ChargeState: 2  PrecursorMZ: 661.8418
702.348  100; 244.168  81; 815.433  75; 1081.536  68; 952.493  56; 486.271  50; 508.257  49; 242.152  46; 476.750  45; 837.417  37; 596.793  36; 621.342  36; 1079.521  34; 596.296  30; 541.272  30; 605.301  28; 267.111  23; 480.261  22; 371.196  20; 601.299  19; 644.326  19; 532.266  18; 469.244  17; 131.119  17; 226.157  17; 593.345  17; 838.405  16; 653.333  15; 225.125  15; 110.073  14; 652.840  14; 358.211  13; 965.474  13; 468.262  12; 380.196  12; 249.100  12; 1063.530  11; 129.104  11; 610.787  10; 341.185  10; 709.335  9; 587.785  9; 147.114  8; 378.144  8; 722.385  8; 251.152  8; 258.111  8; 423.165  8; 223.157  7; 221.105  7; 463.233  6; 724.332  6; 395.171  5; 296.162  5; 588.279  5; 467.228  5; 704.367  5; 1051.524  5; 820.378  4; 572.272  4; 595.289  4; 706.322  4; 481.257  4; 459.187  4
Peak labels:
m/z 147.114: y_1
m/z 244.168: y_2
m/z 358.211: y_3
m/z 486.271: y_4
m/z 601.299: y_5
m/z 702.348: y_6
m/z 815.433: y_7
m/z 952.493: y_8
m/z 476.750: y_8++
m/z 1081.536: y_9
m/z 541.272: y_9++
m/z 605.301: y_10++
m/z 242.152: b_2
m/z 371.196: b_3
m/z 508.257: b_4
m/z 621.342: b_5
m/z 722.385: b_6
m/z 837.417: b_7
m/z 965.474: b_8
m/z 1079.521: b_9
m/z 129.104: y_1-H2O
m/z 226.157: y_2-H2O
m/z 341.185: y_3-NH3
m/z 468.262: y_4-H2O
m/z 469.244: y_4-NH3
m/z 1063.530: y_9-H2O
m/z 532.266: y_9-H2O++
m/z 596.296: y_10-H2O++
m/z 596.793: y_10-NH3++
m/z 225.125: b_2-NH3
m/z 480.261: a_4
m/z 593.345: a_5
m/z 1051.524: a_9
m/z 652.840: precursor-H2O++
m/z 653.333: precursor-NH3++
m/z 223.157: internal-HI-CO
m/z 249.100: internal-EH-H2O
m/z 251.152: internal-HI
m/z 258.111: internal-QE
m/z 267.111: internal-EH
m/z 380.196: internal-EHI
m/z 395.171: internal-QEH
m/z 459.187: internal-TN[Deamidated]QN
m/z 467.228: internal-HITN[Deamidated]
m/z 110.073: immonium H
Top candidate: IQEHITN[Deamidated]QNPK
Confidence: confident
Chemical formula: C56H91N17O20 | Mass error: +4.8 ppm | Share of listed intensity explained: 89% | Backbone bonds with an ion: 10 of 10 | From protein: Carbohydrate sulfotransferase 9 (CHST9, Q7L1S5) | Precursor neutral mass: 1321.669 Da | Order taken from the database: none

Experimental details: Biological source: Homo sapiens. Cleavage enzyme: trypsin. Fragmentation = HCD.